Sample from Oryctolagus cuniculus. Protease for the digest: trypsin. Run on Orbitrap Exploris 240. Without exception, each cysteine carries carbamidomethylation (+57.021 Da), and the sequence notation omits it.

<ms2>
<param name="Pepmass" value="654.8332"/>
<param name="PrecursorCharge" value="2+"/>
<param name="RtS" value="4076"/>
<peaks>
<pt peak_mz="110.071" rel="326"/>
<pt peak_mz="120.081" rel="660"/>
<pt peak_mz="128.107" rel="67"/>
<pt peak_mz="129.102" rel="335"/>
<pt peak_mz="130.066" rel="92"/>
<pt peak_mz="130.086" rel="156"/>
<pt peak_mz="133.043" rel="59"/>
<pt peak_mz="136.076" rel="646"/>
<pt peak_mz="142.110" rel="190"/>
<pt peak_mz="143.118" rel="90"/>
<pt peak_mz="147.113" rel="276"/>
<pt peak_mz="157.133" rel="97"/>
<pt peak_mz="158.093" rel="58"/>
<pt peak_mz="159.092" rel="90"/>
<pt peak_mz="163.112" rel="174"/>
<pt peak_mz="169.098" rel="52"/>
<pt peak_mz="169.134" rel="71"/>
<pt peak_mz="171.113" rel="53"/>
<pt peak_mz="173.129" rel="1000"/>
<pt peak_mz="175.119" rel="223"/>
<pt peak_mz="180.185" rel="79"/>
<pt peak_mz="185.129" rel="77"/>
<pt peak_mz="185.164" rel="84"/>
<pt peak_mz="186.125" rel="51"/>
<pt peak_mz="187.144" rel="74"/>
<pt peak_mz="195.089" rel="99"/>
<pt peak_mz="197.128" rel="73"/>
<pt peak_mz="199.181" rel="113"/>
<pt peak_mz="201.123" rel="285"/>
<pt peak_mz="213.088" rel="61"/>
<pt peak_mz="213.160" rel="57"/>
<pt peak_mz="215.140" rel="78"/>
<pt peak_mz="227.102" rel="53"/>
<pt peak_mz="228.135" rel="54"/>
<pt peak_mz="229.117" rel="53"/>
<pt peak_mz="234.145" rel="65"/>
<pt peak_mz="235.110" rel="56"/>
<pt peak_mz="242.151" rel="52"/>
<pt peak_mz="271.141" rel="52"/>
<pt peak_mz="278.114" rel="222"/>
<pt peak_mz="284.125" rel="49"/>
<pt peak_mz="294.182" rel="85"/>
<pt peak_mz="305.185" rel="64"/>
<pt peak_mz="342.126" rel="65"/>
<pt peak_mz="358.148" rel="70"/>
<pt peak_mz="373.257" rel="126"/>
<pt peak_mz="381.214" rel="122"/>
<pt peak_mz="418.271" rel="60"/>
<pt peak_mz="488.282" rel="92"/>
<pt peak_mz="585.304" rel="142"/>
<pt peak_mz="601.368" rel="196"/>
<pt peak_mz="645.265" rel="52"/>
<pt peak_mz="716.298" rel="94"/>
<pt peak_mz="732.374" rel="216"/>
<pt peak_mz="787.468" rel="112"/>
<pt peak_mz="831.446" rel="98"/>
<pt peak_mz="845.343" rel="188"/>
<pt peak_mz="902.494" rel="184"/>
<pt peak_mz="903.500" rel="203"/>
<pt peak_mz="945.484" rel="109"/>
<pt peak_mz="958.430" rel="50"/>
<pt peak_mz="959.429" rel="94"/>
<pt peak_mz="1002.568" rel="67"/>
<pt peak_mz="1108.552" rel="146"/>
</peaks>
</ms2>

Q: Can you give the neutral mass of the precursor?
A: Applying (m/z − 1.00728) × 2 yields 1307.652 Da.

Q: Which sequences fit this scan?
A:
  TVYNVFGFSFK (prob. 0.99)

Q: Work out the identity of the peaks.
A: 173.129 a(2), 120.081 imm F, 136.076 imm Y, 129.102 y(1)-H2O, 201.123 b(2), 147.113 y(1), 278.114 internal YN, 732.374 y(6), 130.086 y(1)-NH3, 1108.552 y(9), 585.304 y(5), 381.214 y(3), 945.484 y(8), 831.446 y(7), 294.182 y(2), 235.110 internal FS
Probable second peptide in the scan: GHYTEGAELVDSVLDVVR (3+), giving 175.119 y(1), 195.089 b(2), 373.257 y(3), 488.282 y(4), 601.368 y(5), 645.265 b(6), 716.298 b(7), 787.468 y(7), 845.343 b(8), 902.494 y(8), 958.430 b(9)